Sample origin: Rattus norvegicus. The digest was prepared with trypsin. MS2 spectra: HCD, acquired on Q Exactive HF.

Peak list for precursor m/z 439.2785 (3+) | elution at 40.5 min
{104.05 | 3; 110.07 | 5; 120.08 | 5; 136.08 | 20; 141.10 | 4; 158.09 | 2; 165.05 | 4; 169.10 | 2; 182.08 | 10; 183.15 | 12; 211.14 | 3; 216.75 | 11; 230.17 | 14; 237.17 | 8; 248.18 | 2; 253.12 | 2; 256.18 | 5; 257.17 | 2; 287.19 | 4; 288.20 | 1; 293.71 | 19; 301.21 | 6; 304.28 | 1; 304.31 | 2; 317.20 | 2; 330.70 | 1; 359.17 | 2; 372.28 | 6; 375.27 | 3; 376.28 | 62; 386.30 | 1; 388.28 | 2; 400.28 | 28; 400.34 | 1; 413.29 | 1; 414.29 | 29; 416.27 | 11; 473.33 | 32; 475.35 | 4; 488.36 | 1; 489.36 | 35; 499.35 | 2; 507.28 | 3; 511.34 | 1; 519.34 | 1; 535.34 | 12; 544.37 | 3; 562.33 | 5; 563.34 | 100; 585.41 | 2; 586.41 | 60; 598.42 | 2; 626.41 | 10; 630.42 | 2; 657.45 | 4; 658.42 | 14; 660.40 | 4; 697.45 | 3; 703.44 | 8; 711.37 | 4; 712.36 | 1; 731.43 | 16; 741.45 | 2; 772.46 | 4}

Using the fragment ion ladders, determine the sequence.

The precursor ion (m/z 439.2785, charge 3+) has a neutral mass of 1314.814 Da.

y series, read from the C-terminus, starting from water plus a proton (19.018):
y1 376.28: +357.26 = K(+229.16)
y2 473.33: +97.05 = P
y3 544.37: +71.04 = A
From: last y ion; to: whole peptide (MH+); difference: 771.45 = a stretch of undetermined residues

b series read N-terminus first; origin at a proton (1.007):
b1 301.21: +300.20 = A with the terminal +229.16
b2 414.29: +113.08 = L/I
b3 511.34: +97.05 = P
b4 658.42: +147.08 = F
b5 772.46: +114.04 = N
From the end of the b ladder to the whole peptide (MH+, less water): 525.35 = a stretch of undetermined residues

For the matched peptide, [TMT6plex]-ALPFNAPK[TMT6plex], the calculated mass is 1314.807 Da. The ladders do not distinguish L from I.

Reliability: 0.99
Interpreted peaks: 376.28 [y1], 473.33 [y2], 414.29 [b2], 230.17 [whole tag], 658.42 [b4], 237.17 [y2^2], 301.21 [b1], 120.08 [immonium F], 772.46 [b5], 544.37 [y3], 630.42 [a4], 359.17 [internal PFN], 511.34 [b3], 386.30 [a2]